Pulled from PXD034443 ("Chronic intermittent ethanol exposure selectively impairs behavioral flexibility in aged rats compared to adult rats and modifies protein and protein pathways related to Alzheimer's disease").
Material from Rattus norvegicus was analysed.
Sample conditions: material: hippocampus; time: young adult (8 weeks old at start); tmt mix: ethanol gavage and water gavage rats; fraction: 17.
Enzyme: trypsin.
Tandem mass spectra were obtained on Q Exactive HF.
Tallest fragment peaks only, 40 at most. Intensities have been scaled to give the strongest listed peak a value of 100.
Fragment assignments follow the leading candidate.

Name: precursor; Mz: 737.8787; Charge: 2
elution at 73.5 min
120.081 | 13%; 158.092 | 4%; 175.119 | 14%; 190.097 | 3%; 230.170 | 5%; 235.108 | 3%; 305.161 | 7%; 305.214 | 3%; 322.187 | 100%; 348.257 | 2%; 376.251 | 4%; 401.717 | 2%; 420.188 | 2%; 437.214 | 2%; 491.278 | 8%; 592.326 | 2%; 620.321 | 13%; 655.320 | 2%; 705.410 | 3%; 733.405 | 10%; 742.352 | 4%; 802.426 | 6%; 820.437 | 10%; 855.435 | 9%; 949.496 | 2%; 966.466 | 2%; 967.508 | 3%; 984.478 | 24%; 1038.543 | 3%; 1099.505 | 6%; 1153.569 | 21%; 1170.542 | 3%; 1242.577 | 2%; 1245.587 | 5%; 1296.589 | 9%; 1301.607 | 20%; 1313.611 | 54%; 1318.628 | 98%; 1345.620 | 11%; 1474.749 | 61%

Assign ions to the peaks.
* 175.119 = y1 +R
* 322.187 = y2 +F
* 437.214 = y3 +D
* 655.320 = y5 +FA
* 742.352 = y6 +S
* 855.435 = y7 +I
* 984.478 = y8 +E
* 1099.505 = y9 +D
* 376.251 = b1 +(+304.21)-A
* 491.278 = b2 +D
* 620.321 = b3 +E
* 733.405 = b4 +I
* 820.437 = b5 +S
* 967.508 = b6 +F
* 1038.543 = b7 +A
* 1153.569 = b8 +D
* 158.092 = y1-NH3
* 305.161 = y2-NH3
* 420.188 = y3-NH3
* 966.466 = y8-H2O
* 802.426 = b5-H2O
* 949.496 = b6-H2O
* 348.257 = a1
* 592.326 = a3
* 705.410 = a4
* 1474.749 = p
* 235.108 = internal SF
* 120.081 = imm. F
* 305.214 = cleaved tag

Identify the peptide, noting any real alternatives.
(+304.21)-ADEISFADFR (0.99)

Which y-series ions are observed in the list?
y1, y2, y3, y5, y6, y7, y8 and y9.

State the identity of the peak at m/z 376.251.
At m/z 376.251: b1, corresponding to the first residue (A), charge 1+.

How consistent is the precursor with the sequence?
Taking 737.8785 as the calculated m/z, the error equals +0.3 ppm.

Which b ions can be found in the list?
b1, b2, b3, b4, b5, b6, b7 and b8.